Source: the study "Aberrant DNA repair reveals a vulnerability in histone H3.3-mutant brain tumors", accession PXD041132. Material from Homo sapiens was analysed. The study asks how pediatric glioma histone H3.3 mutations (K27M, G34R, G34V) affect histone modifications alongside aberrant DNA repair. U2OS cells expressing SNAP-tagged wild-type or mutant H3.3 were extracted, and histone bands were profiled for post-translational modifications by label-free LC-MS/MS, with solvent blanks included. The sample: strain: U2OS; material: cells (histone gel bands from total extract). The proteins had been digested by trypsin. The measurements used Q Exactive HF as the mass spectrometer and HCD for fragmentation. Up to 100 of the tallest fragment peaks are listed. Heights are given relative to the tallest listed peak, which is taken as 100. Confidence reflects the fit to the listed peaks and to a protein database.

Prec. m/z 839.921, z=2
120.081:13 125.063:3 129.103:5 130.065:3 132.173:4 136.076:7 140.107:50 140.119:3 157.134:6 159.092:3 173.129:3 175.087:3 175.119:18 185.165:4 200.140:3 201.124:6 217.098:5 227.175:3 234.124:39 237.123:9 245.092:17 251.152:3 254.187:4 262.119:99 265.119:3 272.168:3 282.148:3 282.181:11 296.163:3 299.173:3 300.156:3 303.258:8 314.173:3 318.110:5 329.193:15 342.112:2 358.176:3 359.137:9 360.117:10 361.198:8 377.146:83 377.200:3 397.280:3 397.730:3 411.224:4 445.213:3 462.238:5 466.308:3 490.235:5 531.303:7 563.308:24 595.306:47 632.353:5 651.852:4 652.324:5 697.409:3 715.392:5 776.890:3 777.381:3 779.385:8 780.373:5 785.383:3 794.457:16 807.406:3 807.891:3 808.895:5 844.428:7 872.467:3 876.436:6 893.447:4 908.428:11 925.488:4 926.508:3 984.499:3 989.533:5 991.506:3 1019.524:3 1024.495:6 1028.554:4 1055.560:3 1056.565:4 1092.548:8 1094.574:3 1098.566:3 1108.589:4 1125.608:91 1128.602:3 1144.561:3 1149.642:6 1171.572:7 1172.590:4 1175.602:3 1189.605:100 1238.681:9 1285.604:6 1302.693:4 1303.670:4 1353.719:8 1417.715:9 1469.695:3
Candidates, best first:
1) NFDIPK(+56.03)EM(+15.99)TGIWR [strong]
Modified residues: propionylation on K6 and oxidation on M8; Chemical formula: C76H115N19O22S; Matched intensity: 68%; Backbone bonds with an ion: 10 of 12; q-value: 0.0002; From protein: Chloride intracellular channel protein 4 (CLIC4, Q9Y696); Observed mass: 1677.827 Da; Order not fixed by the main ion series: N1-F2, G10-I11
Peak assignments:
* 120.081 = F immonium
* 159.092 = W immonium
* 175.119 = y1
* 234.124 = a2
* 245.092 = b2-NH3
* 254.187 = int PK(+56.03)-CO
* 262.119 = b2
* 282.181 = int PK(+56.03)
* 296.163 = int K(+56.03)E-H2O
* 314.173 = int K(+56.03)E
* 359.137 = b3-H2O
* 360.117 = b3-NH3
* 361.198 = y2
* 377.146 = b3
* 377.200 = b6-H2O^2+
* 411.224 = int PK(+56.03)E
* 462.238 = a4
* 490.235 = b4
* 531.303 = y4
* 563.308 = y9-CH4SO^2+
* 595.306 = y9^2+
* 632.353 = y5
* 651.852 = y10^2+
* 715.392 = y6-CH4SO
* 779.385 = y6
* 844.428 = y7-CH4SO
* 908.428 = y7
* 1028.554 = y8-CH4SO
* 1092.548 = y8
* 1125.608 = y9-CH4SO
* 1172.590 = y9-NH3
* 1189.605 = y9
* 1302.693 = y10
* 1353.719 = y11-CH4SO
* 1417.715 = y11